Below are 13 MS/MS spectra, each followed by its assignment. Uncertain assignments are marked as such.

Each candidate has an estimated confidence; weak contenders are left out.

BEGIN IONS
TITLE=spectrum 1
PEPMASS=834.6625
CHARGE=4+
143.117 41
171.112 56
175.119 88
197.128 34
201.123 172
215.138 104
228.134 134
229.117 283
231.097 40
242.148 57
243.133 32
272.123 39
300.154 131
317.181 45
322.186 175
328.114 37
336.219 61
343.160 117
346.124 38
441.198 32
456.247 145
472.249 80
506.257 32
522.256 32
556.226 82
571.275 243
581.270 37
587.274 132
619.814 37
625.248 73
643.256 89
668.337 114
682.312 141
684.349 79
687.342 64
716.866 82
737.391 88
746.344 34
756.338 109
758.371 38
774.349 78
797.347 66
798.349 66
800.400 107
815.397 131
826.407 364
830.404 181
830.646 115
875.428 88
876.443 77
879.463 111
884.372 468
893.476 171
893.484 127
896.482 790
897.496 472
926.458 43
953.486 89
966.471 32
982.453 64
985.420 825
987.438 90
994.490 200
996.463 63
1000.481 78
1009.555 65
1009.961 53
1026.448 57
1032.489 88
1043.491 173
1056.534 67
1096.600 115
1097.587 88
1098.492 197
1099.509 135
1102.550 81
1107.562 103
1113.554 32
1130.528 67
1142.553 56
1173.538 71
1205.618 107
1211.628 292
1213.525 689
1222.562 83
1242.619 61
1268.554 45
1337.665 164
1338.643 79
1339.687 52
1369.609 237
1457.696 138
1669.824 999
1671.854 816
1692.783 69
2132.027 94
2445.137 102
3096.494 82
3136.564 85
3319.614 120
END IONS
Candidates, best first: not identified

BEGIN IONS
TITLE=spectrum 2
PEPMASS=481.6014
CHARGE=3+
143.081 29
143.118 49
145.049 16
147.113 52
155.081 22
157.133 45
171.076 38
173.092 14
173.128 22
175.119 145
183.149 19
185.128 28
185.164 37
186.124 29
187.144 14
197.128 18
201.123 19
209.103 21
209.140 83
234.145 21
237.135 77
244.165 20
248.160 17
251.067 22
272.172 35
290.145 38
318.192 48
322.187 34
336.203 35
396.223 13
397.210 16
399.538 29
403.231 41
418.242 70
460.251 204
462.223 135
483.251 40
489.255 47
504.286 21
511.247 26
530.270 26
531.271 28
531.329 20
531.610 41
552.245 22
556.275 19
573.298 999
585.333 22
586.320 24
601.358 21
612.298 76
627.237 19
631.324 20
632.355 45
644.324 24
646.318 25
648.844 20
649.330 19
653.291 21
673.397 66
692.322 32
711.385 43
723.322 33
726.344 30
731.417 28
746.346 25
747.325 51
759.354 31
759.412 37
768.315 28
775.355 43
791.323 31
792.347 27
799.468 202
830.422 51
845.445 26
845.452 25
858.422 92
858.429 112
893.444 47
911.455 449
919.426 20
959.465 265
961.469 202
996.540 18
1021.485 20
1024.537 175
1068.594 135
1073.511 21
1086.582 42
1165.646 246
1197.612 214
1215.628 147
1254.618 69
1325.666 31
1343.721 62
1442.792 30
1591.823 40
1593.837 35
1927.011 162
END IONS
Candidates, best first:
1. VKETADFK(+14.02)VYTK	very weak
Fragment annotation: 1197.61 is y10-H2O, 799.47 is y6, 1215.63 is y10, 1343.72 is y11, 147.11 is y1, 318.19 is y5-NH3²⁺, 1086.58 is y9, 1442.79 is prec, 644.32 is b6, 648.84 is b11²⁺, 248.16 is y2

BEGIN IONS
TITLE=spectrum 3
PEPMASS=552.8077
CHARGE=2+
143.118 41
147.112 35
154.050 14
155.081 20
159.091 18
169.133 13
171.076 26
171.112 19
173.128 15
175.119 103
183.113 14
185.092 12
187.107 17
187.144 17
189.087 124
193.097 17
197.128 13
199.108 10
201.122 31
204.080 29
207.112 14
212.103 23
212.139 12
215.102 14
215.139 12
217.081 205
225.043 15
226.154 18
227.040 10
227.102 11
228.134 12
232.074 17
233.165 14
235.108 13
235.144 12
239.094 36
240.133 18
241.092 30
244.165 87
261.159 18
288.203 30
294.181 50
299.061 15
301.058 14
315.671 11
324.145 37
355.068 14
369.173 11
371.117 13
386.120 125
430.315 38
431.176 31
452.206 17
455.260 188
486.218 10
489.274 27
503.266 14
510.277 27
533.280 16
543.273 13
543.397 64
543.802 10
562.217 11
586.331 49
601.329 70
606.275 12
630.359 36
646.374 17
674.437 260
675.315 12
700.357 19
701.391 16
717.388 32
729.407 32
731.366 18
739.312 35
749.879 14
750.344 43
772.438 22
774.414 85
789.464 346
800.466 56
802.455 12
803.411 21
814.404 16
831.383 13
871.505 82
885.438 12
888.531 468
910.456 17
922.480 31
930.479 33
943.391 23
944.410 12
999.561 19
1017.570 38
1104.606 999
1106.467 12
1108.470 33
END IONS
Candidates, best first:
1. SEVDMLK(+14.02)IR	strong
Fragment annotation: 1104.61 is prec, 888.53 is y7, 789.46 is y6, 674.44 is y5, 217.08 is b2, 189.09 is a2, 175.12 is y1, 871.51 is y7-NH3, 543.40 is y4, 430.32 is y3, 1017.57 is y8, 431.18 is b4, 288.20 is y2, 772.44 is y6-NH3, 999.56 is y8-H2O, 562.22 is b5, 543.80 is prec-H2O²⁺

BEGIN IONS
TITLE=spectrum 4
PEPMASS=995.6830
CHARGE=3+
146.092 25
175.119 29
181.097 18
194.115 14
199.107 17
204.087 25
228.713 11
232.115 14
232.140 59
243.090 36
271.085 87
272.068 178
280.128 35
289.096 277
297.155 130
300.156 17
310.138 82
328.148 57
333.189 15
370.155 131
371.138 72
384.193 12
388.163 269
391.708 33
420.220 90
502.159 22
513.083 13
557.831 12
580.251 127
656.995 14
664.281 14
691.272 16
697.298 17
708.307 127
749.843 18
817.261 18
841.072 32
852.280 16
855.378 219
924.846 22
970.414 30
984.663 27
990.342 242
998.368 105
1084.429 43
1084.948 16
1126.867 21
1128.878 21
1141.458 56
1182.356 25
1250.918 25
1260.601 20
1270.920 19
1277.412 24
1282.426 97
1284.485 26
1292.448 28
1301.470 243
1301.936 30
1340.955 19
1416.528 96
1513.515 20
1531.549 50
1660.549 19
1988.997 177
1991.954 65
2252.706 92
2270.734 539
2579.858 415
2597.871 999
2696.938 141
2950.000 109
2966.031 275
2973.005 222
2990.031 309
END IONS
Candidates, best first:
1. QC(+57.02)VPTEPC(+57.02)EDAEDDC(+57.02)GNDFQC(+57.02)STGR and a calcium ion in place of two protons (+37.947 Da), position not fixed by the fragments	strong
Fragment annotation: 2597.87 is y22, 2270.73 is y19, 2579.86 is y22-H2O, 289.10 is b2, 388.16 is b3, 855.38 is y7, 272.07 is b2-NH3, 2696.94 is y23, 370.16 is b3-H2O, 708.31 is y6, 580.25 is y5, 1416.53 is y12, 2252.71 is y19-H2O, 420.22 is y4, 271.09 is b2-H2O, 310.14 is int. PTE-H2O, 371.14 is b3-NH3, 232.14 is y2, 328.15 is int. PTE, 1141.46 is y10, 1531.55 is y13, 970.41 is y8, 175.12 is y1, 1284.49 is y11-NH3, 1250.92 is y21²⁺, 1126.87 is y19-H2O²⁺, 181.10 is int. PT-H2O, 199.11 is int. PT, 697.30 is b6-H2O, 691.27 is y6-NH3, 333.19 is y3

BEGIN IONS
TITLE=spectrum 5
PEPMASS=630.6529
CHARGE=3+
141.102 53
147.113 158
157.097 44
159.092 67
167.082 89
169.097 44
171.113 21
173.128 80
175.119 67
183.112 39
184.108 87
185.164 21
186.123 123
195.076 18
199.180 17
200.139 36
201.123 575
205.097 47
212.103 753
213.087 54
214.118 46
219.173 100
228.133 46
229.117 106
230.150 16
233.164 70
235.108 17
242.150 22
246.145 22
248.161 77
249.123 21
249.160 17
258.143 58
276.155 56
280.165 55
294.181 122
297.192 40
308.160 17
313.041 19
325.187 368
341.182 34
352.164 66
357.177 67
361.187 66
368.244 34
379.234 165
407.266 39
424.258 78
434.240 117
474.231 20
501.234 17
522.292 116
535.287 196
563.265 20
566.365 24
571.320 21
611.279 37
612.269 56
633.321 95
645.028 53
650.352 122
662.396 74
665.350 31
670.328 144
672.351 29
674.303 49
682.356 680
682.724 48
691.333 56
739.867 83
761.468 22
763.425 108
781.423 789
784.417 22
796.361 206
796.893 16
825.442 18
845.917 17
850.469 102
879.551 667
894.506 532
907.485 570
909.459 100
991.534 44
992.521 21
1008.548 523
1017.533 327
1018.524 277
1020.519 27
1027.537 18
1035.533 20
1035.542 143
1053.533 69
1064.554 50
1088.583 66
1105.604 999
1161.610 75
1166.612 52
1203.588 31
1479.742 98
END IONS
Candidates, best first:
1. VTPNPDLLDLVQTADEK and a sodium ion in place of a proton (+21.982 Da), position not fixed by the fragments	weak
Fragment annotation: 201.12 is b2, 147.11 is y1, 739.87 is y13²⁺, 173.13 is a2, 258.14 is y2-H2O, 691.33 is y6, 276.16 is y2, 280.17 is b3-H2O, 674.30 is y6-NH3, 183.11 is b2-H2O, 563.27 is y5, 501.23 is y9-NH3²⁺, 796.89 is y14²⁺

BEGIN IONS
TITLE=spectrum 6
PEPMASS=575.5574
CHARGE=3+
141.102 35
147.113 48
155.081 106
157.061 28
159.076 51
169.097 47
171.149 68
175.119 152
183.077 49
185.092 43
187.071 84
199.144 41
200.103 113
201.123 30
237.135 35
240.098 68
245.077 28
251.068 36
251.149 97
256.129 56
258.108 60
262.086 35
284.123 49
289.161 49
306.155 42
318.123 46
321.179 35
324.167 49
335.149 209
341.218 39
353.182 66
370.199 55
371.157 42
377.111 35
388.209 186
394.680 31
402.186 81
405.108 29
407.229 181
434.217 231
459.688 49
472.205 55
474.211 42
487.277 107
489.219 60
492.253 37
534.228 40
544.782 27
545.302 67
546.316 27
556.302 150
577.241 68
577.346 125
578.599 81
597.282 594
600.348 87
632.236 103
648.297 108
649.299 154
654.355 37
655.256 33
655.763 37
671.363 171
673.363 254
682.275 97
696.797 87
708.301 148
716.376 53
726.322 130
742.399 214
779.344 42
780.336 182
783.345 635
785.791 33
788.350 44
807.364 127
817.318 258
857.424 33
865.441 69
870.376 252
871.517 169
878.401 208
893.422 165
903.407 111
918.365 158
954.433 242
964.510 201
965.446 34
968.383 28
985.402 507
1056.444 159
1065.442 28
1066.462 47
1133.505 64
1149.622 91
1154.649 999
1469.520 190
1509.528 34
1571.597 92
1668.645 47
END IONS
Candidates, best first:
1. GPTC(+57.02)N(+0.98)EFTGQC(+57.02)HC(+57.02)R	strong
Fragment annotation: 817.32 is y6, 335.15 is y2, 1469.52 is y11, 918.37 is y7, 175.12 is y1, 155.08 is b2, 632.24 is y4, 256.13 is b3, 472.21 is y3, 459.69 is y7²⁺, 318.12 is y2-NH3, 655.76 is y10²⁺ M+1, 655.26 is y10²⁺, 785.79 is y12²⁺, 1065.44 is y8

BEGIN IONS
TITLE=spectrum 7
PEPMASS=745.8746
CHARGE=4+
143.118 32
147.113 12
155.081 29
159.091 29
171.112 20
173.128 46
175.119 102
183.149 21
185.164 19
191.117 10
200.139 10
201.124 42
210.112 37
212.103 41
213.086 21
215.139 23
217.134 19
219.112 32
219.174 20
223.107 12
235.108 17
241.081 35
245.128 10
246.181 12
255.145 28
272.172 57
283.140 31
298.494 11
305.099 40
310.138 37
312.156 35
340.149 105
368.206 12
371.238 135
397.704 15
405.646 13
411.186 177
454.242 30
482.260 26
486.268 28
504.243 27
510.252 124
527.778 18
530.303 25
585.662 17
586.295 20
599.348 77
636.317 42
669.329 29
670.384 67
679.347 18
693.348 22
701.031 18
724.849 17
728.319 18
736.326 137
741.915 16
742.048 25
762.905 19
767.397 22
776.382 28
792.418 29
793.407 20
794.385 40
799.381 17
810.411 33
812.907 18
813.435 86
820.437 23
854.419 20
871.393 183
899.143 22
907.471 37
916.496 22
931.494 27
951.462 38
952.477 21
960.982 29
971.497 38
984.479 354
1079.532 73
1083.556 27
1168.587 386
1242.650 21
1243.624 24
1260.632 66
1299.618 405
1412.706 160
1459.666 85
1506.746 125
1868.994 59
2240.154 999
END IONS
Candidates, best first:
1. DRGTNHLLFNMLPGGPPDYNTALDVPR	very strong
Fragment annotation: 1299.62 is b11, 1168.59 is b10, 1412.71 is b12, 371.24 is y3, 175.12 is y1, 599.35 is y5, 670.38 is y6, 1260.63 is y11, 272.17 is y2, 212.10 is int. PGG, 794.39 is b7, 310.14 is int. PPD, 907.47 is b8, 312.16 is int. DVP, 454.24 is b8²⁺, 776.38 is b7-H2O, 255.15 is y2-NH3, 486.27 is y4, 679.35 is y12²⁺, 527.78 is b9²⁺, 397.70 is b7²⁺

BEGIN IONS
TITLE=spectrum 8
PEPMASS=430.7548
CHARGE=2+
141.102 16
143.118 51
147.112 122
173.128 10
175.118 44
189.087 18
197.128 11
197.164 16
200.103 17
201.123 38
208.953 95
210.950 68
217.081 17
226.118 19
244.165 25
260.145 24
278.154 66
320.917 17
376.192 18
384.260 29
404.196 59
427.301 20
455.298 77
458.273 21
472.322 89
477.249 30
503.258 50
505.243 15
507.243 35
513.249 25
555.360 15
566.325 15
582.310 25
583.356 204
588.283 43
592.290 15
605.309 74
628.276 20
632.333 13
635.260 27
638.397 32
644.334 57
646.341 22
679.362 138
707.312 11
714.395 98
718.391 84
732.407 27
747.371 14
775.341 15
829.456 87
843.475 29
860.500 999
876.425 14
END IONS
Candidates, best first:
1. K(+14.02)LQAQMK	strong
Fragment annotation: 860.50 is prec, 583.36 is b5, 147.11 is y1, 714.40 is b6, 718.39 is y6, 455.30 is b4, 605.31 is y5, 278.15 is y2, 588.28 is y5-NH3, 477.25 is y4, 384.26 is b3, 260.15 is y2-H2O, 427.30 is a4, 555.36 is a5, 566.33 is b5-NH3

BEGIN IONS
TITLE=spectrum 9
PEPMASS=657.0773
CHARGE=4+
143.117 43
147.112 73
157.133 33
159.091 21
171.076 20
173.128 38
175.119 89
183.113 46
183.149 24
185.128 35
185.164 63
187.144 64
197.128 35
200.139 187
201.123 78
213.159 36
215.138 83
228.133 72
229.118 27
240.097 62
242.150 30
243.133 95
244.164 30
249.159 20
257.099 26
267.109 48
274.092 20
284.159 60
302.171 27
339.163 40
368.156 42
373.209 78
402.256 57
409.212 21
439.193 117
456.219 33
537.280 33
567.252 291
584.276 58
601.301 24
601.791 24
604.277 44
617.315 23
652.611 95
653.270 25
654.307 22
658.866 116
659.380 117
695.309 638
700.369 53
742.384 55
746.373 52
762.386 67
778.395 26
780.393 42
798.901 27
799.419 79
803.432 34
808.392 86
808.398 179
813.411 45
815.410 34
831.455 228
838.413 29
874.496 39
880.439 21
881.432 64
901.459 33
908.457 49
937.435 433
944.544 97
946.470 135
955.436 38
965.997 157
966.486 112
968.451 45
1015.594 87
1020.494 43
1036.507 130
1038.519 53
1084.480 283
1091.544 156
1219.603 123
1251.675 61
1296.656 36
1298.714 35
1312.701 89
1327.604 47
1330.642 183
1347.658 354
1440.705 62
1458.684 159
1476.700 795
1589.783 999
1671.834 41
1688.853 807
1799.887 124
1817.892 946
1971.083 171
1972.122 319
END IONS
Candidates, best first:
1. HETAQQLEVLEQQSTSLGQ(+0.98)DARR	strong
Fragment annotation: 1589.78 is y14, 1817.89 is y16, 1688.85 is y15, 1476.70 is y13, 695.31 is b6, 937.44 is b8, 1347.66 is y12, 567.25 is b5, 1330.64 is y12-NH3, 808.40 is b7, 1458.68 is y13-H2O, 966.00 is y17²⁺, 1091.54 is y10, 1036.51 is b9, 1799.89 is y16-H2O, 1219.60 is y11, 439.19 is b4, 243.13 is int. LE, 175.12 is y1, 215.14 is int. LE-CO, 201.12 is int. SL, 185.16 is int. VL-CO, 284.16 is int. TSL-H2O, 402.26 is y3, 267.11 is b2, 183.11 is int. SL-H2O, 368.16 is b3, 1671.83 is y15-NH3, 173.13 is int. SL-CO, 213.16 is int. VL, 242.15 is int. QL, 229.12 is int. EV, 302.17 is int. TSL, 601.79 is y11-NH3²⁺, 601.30 is y11-H2O²⁺

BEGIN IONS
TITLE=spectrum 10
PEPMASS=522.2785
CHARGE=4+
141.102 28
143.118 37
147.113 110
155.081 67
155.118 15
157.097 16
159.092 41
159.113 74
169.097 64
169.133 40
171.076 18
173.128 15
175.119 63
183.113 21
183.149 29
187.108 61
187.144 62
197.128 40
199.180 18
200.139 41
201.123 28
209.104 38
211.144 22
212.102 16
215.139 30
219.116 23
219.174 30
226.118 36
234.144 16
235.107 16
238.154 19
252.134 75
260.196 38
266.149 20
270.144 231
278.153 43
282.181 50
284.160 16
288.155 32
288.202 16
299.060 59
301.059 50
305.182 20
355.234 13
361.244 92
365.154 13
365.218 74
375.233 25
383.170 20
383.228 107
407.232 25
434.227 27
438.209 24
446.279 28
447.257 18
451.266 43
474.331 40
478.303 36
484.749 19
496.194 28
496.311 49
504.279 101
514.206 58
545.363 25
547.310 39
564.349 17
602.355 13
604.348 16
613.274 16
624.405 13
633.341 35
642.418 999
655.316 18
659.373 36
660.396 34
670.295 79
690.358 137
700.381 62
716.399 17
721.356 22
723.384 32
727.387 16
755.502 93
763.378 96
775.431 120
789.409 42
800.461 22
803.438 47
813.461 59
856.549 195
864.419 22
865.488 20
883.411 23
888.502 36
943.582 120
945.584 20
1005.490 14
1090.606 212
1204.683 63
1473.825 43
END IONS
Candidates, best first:
1. AHSSMVGVNLPQK(+14.02)AGGFLMK	strong
Fragment annotation: 1090.61 is y10, 147.11 is y1, 670.30 is b7, 700.38 is y13-NH3²⁺, 514.21 is b5, 1473.83 is y14, 278.15 is y2, 209.10 is b2, 659.37 is y12²⁺, 723.38 is y7, 496.19 is b5-H2O, 883.41 is b9, 383.17 is b4, 865.49 is y8, 613.27 is b6, 365.15 is b4-H2O, 602.36 is y11²⁺

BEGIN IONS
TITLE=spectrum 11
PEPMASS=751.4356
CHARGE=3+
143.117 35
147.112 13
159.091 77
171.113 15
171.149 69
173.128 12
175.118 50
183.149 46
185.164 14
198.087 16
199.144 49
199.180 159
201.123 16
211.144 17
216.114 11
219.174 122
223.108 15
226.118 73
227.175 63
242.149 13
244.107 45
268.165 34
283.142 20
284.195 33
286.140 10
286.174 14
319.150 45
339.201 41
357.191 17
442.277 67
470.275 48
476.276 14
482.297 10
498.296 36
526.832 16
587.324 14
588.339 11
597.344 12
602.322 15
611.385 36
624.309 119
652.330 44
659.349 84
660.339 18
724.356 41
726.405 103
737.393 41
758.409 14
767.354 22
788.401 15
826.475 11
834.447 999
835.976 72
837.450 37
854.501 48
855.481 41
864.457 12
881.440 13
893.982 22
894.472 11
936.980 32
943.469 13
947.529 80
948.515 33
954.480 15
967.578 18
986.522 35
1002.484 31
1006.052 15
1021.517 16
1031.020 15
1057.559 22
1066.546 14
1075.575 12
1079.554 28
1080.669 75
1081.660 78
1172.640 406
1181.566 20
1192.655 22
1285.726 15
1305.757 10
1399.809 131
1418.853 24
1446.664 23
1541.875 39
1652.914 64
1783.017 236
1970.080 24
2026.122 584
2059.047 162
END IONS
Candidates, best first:
1. LLGWIQNK(+14.02)LPQLPITNFSR	strong
Fragment annotation: 834.45 is y7, 2026.12 is y17, 1172.64 is y10, 1783.02 is y15, 199.18 is a2, 624.31 is y5, 947.53 is y8, 159.09 is imm W, 226.12 is int. PQ, 442.28 is a4, 1652.91 is y14-NH3, 227.18 is b2, 175.12 is y1, 470.28 is b4, 183.15 is int. LP-CO, 244.11 is int. GW, 339.20 is int. LPQ, 737.39 is y6, 1541.88 is y13, 143.12 is int. LG-CO, 284.20 is b3, 1418.85 is b12, 967.58 is b8, 211.14 is int. LP, 357.19 is int. LGW, 1285.73 is y11, 171.11 is int. LG, 242.15 is int. IQ, 216.11 is int. GW-CO, 826.48 is y14-H2O²⁺, 1305.76 is b11

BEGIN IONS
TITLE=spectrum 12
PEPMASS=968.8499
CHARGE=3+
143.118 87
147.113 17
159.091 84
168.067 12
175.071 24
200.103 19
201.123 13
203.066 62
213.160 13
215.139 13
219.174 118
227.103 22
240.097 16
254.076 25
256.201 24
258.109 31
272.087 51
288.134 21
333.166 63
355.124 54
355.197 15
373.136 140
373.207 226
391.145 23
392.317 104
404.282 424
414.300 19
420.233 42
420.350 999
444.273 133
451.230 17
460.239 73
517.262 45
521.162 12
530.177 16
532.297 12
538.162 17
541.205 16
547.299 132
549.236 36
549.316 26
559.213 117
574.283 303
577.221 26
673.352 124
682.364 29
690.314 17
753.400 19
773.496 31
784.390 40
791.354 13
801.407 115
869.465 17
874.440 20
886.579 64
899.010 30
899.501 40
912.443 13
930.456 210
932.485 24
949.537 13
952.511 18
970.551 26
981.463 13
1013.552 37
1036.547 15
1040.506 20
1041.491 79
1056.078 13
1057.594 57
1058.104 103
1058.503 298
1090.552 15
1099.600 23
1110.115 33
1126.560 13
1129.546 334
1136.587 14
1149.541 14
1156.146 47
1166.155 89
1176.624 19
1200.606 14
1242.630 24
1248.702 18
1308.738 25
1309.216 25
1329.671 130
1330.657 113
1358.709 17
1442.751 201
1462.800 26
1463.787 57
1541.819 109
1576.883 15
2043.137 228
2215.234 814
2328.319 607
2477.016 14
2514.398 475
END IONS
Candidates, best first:
1. DSSTWLTAFVLK(+14.02)VLSLAQEQVGGSPEK	strong
Fragment annotation: 2215.23 is y21, 2328.32 is y22, 2514.40 is y23, 1129.55 is y11, 574.28 is y6, 1058.50 is y10, 2043.14 is y19, 373.21 is y3, 930.46 is y9, 1442.75 is y14, 373.14 is b4-H2O, 1329.67 is y13, 673.35 is y7, 559.21 is b5-H2O, 801.41 is y8, 1541.82 is y15, 1058.10 is y20²⁺ M+1, 159.09 is imm W, 1041.49 is y10-NH3, 460.24 is y4, 203.07 is b2, 1057.59 is y20²⁺, 272.09 is b3-H2O, 1156.15 is y22-NH3²⁺, 517.26 is y5, 784.39 is y8-NH3, 1013.55 is y19-NH3²⁺, 258.11 is int. QE, 899.01 is y17²⁺, 682.36 is b12²⁺, 577.22 is b5, 1462.80 is b13, 175.07 is a2, 256.20 is int. LK(+14.02), 1242.63 is y12, 1099.60 is y21-NH3²⁺, 391.15 is b4, 227.10 is int. PE, 288.13 is int. TW, 1040.51 is y10-H2O, 200.10 is int. AQ, 1248.70 is y23-H2O²⁺, 690.31 is b6, 147.11 is y1, 240.10 is int. QE-H2O, 355.20 is y3-H2O, 912.44 is y9-H2O, 213.16 is int. VL, 215.14 is int. LT, 201.12 is int. LS, 791.35 is b7

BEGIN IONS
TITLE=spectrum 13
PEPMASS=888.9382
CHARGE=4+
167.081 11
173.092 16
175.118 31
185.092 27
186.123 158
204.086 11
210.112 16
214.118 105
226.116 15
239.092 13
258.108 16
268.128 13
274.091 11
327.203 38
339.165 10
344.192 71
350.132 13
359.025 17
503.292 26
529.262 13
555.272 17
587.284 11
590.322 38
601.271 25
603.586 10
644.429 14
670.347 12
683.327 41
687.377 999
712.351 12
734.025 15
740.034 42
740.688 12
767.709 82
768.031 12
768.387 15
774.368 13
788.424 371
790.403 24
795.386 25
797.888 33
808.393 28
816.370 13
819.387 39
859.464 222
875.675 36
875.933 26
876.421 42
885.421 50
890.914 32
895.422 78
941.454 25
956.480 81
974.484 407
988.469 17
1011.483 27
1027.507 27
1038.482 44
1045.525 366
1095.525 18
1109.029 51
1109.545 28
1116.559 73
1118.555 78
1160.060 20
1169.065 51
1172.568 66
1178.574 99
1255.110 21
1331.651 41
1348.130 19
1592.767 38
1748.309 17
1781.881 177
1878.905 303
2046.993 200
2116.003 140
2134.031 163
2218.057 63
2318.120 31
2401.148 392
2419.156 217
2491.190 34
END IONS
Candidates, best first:
1. NVLSDSR(+14.02)PAM(+15.99)APGSSHLGAPASTTTAADATPSGSLAR	weak
2. NVLSD(+14.02)SRPAM(+15.99)APGSSHLGAPASTTTAADATPSGSLAR	very weak
3. NVLSDSR(+14.02)P(+15.99)AMAPGSSHLGAPASTTTAADATPSGSLAR	very weak
Fragment annotation under the best match: 687.38 is y7, 974.48 is y10, 788.42 is y8, 1045.53 is y11, 1878.91 is b19, 859.46 is y9, 2419.16 is b25-H2O, 2046.99 is b21, 2134.03 is b22, 186.12 is a2, 2116.00 is b22-H2O, 214.12 is b2, 956.48 is y10-H2O, 895.42 is b18-H2O²⁺, 1116.56 is y12, 344.19 is y7²⁺, 1172.57 is b11, 2218.06 is b23-NH3, 1109.03 is b23-H2O²⁺, 819.39 is b16²⁺, 327.20 is b3, 590.32 is y6, 2491.19 is b26-NH3, 2318.12 is b24-H2O, 175.12 is y1, 1027.51 is y11-H2O, 185.09 is int. PS, 875.93 is b17²⁺, 503.29 is y5, 1160.06 is b24-NH3²⁺, 258.11 is int. AAD, 173.09 is int. TA, 226.12 is int. APG, 529.26 is b5, 670.35 is y7-NH3, 167.08 is int. PS-H2O

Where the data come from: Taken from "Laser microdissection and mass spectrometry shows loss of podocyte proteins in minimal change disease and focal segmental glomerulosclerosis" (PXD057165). The sample is from Homo sapiens. Observational proteomic study comparing podocyte proteins in laser-microdissected glomeruli from kidney biopsies of adults with minimal change disease and primary focal segmental glomerulosclerosis against membranous nephropathy (proteinuric control) and time-zero kidney transplant biopsies (nonproteinuric control). Each case was processed and analysed separately by label-free LC-MS/MS. Digested with trypsin. Instrument of acquisition: Q Exactive.